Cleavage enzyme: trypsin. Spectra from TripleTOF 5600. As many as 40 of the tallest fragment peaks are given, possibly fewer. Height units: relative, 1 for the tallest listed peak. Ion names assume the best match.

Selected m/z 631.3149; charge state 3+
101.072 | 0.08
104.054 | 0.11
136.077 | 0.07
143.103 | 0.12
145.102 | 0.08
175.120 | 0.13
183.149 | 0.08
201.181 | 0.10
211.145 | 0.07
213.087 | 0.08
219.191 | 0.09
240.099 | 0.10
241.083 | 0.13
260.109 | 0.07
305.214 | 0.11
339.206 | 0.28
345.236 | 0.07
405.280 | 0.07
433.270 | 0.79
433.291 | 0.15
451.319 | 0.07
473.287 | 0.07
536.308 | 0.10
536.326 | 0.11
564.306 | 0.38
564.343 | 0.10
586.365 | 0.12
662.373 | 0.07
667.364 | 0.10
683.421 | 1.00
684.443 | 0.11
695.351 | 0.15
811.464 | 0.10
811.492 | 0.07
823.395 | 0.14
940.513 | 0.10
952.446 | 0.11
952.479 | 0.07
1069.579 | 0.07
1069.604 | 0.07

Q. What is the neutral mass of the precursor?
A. 1890.923 Da, i.e. (m/z − 1.00728) × 3.

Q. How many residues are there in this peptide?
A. 13 residues long.

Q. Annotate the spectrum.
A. imm. Q 101.072; imm. M 104.054; y1 175.120; internal-PL-CO 183.149; internal-PL 211.145; whole tag 305.214; a1 405.280; b1 433.270; y4 473.287; a2 536.308; b2 564.306; y5 586.365; a3 667.364; y6 683.421; b3 695.351; y7 811.492; b4 823.395; y8 940.513; b5 952.446; y9 1069.579

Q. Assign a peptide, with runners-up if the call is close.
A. {"(itraq8)-QMMQEEQPLQVAR": "99%"}

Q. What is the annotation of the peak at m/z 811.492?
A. Peak at m/z 811.492, assigned y7: the last 7 residues (QPLQVAR), charge 1+.